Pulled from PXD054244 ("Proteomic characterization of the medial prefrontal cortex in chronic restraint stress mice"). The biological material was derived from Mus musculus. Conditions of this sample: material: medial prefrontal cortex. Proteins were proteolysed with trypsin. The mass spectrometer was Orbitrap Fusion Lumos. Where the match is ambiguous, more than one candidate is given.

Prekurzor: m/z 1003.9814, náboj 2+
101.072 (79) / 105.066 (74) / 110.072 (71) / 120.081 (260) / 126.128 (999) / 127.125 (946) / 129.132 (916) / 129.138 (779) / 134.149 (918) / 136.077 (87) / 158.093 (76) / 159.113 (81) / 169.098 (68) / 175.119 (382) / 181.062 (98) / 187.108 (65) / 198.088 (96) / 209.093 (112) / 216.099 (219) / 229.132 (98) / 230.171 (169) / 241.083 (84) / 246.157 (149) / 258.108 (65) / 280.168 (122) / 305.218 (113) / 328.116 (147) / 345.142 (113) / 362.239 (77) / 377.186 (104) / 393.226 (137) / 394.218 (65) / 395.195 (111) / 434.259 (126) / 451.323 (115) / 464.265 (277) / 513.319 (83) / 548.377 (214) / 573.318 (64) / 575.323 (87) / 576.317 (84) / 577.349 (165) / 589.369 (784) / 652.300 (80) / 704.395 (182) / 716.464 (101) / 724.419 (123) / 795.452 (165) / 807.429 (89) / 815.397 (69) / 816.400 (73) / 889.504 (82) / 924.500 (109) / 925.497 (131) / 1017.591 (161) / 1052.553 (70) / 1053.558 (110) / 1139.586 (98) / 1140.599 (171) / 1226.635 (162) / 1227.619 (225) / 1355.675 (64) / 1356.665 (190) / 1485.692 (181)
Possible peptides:
1) Q[Ammonia-loss]PVSQEESSQEAFIAFAR, toss-up
2) QPVSQ[Ammonia-loss]EESSQEAFIAFAR, long shot
The fragments leave the site open.
Fragment matches (first sequence):
imm Q	101.072
imm F	120.081
y1-NH3	158.093
y1	175.119
b2	209.093
y2-NH3	229.132
y2	246.157
a3	280.168
int(SQE)	345.142
b4-H2O	377.186
y3	393.226
b4	395.195
y4	464.265
y5	577.349
b6	652.300
y6	724.419
y7	795.452
y8	924.500
y9	1052.553
y10	1139.586
y11	1226.635
y12	1355.675